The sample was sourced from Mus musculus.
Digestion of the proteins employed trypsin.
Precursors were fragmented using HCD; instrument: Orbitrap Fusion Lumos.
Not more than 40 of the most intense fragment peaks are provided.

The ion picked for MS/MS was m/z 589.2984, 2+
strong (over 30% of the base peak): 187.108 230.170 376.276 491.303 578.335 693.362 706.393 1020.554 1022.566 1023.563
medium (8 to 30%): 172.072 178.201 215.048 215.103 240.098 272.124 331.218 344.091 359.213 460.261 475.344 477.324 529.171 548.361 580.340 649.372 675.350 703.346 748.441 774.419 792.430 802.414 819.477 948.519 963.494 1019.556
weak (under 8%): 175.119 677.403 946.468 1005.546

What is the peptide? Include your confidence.
DVGNVDSDK(tmt) (confidence 99%)

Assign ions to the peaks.
376.276: y1
491.303: y2
578.335: y3
693.362: y4
792.430: y5
963.494: y7
215.103: b2
272.124: b3
675.350: y4-H2O
774.419: y5-H2O
946.468: y7-NH3
187.108: a2
172.072: int. GN
230.170: cleaved tag

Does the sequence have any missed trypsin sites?
No site was missed.

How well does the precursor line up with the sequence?
Computed m/z 589.2985, giving -0.2 ppm error.